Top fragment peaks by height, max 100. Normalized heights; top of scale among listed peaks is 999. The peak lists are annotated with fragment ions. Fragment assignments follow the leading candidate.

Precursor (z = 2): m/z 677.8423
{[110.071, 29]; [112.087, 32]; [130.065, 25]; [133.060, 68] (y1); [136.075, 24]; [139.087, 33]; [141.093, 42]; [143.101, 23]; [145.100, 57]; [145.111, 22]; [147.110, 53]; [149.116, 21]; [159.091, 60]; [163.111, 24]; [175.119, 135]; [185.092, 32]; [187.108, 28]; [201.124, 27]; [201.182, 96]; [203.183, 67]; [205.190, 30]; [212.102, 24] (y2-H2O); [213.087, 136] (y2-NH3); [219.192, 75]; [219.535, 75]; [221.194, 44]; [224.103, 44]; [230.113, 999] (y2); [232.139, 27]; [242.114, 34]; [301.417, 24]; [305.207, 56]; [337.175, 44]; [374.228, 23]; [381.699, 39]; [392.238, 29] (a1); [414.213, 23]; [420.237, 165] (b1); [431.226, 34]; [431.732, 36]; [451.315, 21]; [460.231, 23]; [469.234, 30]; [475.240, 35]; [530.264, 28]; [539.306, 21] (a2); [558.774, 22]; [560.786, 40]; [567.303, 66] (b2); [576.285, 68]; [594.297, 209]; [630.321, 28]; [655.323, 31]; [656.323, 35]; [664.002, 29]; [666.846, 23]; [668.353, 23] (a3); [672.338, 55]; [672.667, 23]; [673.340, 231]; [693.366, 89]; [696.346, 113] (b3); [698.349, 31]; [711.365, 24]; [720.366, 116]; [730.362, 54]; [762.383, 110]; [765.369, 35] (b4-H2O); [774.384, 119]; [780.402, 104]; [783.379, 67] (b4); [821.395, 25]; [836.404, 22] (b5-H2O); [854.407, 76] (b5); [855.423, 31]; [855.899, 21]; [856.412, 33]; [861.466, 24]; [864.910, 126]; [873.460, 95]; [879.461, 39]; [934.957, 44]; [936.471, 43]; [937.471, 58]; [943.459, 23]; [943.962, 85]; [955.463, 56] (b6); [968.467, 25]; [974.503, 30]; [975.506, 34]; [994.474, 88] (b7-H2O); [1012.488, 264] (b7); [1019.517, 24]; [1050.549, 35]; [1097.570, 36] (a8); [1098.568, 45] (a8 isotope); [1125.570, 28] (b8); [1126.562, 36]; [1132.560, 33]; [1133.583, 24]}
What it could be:
  [+304.2054]-DFESATGIPN (confidence 99%)
Modified residues: an iTRAQ 8-plex tag on the N-terminus | Precursor error: -1.4 ppm | Share of listed intensity explained: 38% | Peptide ends: one end was not made by the enzyme | Residues whose order the peaks leave open: none

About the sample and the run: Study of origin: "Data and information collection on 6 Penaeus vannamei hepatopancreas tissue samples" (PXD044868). Organism: Penaeus vannamei. Sample details: material: hepatopancreas; treatment: white spot syndrome virus infection; time: 12 h post infection. The protease here was trypsin. The mass spectrometer was Q Exactive HF.